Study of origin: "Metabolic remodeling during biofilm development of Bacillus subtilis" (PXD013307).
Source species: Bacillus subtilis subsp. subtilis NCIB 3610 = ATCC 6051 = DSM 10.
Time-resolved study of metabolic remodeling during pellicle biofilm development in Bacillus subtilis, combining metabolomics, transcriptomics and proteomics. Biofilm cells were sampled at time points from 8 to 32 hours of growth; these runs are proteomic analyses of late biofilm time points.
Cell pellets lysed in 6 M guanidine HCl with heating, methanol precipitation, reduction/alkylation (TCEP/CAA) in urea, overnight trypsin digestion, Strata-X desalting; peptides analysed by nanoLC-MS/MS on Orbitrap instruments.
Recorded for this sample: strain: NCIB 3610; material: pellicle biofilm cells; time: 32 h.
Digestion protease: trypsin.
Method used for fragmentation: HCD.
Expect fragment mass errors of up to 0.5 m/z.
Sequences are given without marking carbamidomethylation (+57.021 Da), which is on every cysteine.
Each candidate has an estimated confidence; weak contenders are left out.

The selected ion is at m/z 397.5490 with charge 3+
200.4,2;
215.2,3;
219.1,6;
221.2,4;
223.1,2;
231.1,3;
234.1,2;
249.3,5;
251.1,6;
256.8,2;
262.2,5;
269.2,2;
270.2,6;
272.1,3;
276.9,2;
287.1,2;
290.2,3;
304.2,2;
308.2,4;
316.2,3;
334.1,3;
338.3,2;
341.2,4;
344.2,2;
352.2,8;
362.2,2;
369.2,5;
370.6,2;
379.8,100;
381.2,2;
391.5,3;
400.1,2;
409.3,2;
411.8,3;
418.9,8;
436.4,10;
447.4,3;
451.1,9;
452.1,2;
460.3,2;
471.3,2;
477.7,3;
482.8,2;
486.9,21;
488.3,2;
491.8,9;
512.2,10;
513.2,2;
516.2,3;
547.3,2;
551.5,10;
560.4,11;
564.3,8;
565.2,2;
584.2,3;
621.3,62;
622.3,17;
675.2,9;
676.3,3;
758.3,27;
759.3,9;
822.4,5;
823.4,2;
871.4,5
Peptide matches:
#1 AFTLHGLFER 0.99
Monoisotopic mass: 1189.6244 Da; Share of listed intensity explained: 64%; Backbone bonds with an ion: 8 of 9; Protein: Plipastatin synthase subunit A (ppsA, P39845); Position in protein: 457-466; Observed mass: 1189.625 Da
Ions assigned: y6²⁺ (379.8), y5 (621.3), y6 (758.3), y8²⁺ (486.9), y5+i (622.3), y9²⁺ (560.4), y7²⁺ (436.4), y9-H2O²⁺ (551.5), y6+i (759.3), y3 (451.1), y4 (564.3), b2 (219.1), y7 (871.4), y2 (304.2), y3+i (452.1), y4+i (565.2)